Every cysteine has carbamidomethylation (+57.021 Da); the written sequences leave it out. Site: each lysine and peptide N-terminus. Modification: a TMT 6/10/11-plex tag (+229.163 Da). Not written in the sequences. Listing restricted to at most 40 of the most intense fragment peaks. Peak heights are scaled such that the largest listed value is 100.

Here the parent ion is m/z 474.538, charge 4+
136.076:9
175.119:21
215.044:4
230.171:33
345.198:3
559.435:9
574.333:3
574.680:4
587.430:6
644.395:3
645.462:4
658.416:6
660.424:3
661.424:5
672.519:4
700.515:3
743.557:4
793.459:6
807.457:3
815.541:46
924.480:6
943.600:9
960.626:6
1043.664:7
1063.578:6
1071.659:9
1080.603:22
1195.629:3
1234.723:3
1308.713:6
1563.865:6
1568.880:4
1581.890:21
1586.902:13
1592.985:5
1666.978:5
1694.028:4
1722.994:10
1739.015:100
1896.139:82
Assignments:
ion	m/z
b3	815.541
cleaved tag	230.171
y6	1080.603
y1	175.119
b4	943.600
imm. Y	136.076
a1	559.435
b5	1071.659
a5	1043.664
y6-NH3	1063.578
b1	587.430
y8	1308.713
y3	661.424
a2	672.519
y7	1195.629
y4-NH3	807.457
b2	700.515
y3-NH3	644.395
b6	1234.723
Assignment: KLDQQYKER (firm)
Mods: only the fixed ones; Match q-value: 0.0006; Source protein: Sin3 histone deacetylase corepressor complex component SDS3 (SUDS3, Q9H7L9); Protein positions: 101-109; Measured neutral mass: 1894.123 Da; Residues whose order the peaks leave open: K7-E8

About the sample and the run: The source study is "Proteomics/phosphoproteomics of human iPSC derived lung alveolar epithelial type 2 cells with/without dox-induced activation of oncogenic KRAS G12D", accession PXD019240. The biological material was derived from Homo sapiens. Sample conditions: strain: iPSC line with NKX2-1 GFP and SFTPC tdTomato reporters; material: iPSC-derived alveolar epithelial type 2 cells; genotype: doxycycline-inducible KRAS G12D in AAVS1; extract: whole proteome; tmt mix: doxycycline vs vehicle. The protein sample was treated with trypsin for digestion. The instrument used was Q Exactive HF-X. Fragments with a clear isotope pattern were recalculated as singly charged ions.